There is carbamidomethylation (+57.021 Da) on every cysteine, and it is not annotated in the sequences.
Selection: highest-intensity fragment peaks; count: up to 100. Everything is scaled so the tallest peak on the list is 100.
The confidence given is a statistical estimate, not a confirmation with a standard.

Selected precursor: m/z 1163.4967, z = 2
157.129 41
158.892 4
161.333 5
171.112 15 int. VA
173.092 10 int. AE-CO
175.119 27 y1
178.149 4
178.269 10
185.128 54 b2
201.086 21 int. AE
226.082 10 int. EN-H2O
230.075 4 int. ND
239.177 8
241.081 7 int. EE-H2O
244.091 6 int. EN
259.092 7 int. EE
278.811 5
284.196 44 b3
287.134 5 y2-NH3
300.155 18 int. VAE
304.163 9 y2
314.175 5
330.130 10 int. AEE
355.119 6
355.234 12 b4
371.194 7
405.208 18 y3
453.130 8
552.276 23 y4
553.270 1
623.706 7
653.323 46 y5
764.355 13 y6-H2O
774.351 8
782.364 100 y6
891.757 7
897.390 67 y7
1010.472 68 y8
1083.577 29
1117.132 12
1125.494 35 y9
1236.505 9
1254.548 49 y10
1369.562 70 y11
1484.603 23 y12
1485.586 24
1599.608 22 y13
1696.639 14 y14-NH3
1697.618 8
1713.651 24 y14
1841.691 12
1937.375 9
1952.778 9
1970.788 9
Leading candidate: AIVAEENDDDEDIDETFTER (confidence 0.99)
Modifications: none
Monoisotopic mass: 2324.9768 Da
Protein match: Mitochondrial import receptor subunit TOM22 homolog (g.9439, A0A1B6F4I6)
Position in protein: 27-46
Residues the ladder does not order: A1-I2

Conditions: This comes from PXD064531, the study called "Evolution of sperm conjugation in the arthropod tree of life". Sample details: organism: Cuerna striata; material: spermatostyles (pooled from several males); extract: SDS-PAGE gel slice, in-gel tryptic digest; fraction: gel slice 2. Peptides were generated by digestion with trypsin. Instrument used: Orbitrap Fusion Lumos.